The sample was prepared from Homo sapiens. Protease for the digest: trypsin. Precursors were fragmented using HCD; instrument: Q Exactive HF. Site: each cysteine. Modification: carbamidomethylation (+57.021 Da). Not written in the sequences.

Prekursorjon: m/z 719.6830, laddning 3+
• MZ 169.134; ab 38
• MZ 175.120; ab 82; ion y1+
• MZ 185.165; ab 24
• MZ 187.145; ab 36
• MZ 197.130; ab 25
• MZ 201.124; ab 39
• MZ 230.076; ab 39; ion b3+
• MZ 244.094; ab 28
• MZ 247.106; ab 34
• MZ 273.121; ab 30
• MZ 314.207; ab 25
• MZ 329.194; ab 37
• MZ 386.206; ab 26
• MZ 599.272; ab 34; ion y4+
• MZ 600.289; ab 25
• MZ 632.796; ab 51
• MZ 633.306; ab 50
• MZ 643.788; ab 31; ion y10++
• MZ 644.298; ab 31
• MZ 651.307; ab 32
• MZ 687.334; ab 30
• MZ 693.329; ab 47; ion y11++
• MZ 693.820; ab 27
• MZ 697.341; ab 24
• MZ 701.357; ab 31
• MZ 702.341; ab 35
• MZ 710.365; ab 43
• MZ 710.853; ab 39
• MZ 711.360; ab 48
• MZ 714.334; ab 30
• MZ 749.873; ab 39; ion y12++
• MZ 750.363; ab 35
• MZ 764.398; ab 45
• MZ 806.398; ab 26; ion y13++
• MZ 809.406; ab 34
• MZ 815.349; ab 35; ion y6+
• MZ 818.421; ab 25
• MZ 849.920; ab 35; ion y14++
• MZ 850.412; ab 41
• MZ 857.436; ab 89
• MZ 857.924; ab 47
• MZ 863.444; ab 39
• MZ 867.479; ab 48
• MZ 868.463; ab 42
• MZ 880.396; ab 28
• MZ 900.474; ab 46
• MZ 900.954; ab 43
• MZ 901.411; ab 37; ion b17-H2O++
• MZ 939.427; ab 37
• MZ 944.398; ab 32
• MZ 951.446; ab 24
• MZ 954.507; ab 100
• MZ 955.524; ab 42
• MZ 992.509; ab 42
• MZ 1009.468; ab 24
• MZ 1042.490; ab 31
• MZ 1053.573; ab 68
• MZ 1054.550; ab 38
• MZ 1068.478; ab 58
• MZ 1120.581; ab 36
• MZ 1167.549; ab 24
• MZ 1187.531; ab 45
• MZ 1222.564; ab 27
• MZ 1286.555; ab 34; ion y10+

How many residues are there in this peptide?
It contains 19 residues.

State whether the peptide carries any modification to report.
Yes, this peptide has oxidation on M17.

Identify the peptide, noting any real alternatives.
  GGDQTSLLVVDKETDNM(ox)YR 0.99

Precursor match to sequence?
Calculated m/z: 719.6758; error: +10.0 ppm.

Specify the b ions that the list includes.
b3.

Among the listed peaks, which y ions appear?
y1, y4, y6, y10, y11, y12, y13 and y14.